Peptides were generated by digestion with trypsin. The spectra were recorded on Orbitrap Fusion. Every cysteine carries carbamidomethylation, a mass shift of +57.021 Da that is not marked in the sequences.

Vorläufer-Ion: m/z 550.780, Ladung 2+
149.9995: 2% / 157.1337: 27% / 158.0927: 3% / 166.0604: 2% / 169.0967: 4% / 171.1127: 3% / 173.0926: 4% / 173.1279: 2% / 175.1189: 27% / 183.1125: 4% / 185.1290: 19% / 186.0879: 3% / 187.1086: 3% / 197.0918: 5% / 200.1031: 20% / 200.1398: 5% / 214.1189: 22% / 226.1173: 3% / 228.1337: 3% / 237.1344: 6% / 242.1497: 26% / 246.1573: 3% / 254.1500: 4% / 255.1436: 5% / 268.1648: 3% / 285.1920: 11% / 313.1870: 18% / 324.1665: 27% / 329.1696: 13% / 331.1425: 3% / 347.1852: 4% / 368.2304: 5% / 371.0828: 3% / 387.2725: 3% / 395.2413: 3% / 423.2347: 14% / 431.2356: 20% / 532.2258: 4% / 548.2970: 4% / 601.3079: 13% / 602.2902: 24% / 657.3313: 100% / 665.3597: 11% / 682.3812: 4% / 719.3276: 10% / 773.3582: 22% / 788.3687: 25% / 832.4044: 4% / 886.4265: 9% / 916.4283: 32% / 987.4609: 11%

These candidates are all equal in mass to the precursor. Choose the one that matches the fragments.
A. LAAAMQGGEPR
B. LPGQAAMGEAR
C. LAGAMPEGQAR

Option C. Matched ions (b and y): 4 for A, 4 for B and 11 for C.

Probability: 0.99
Peak annotations: 157.1337 -> a2 | 158.0927 -> y1-NH3 | 175.1189 -> y1 | 185.1290 -> b2 | 186.0879 -> internal-GQ | 200.1031 -> internal-QA | 242.1497 -> b3 | 246.1573 -> y2 | 285.1920 -> a4 | 313.1870 -> b4 | 329.1696 -> y6++ | 331.1425 -> internal-AGAM | 431.2356 -> y4 | 657.3313 -> y6 | 788.3687 -> y7 | 916.4283 -> y9 | 987.4609 -> y10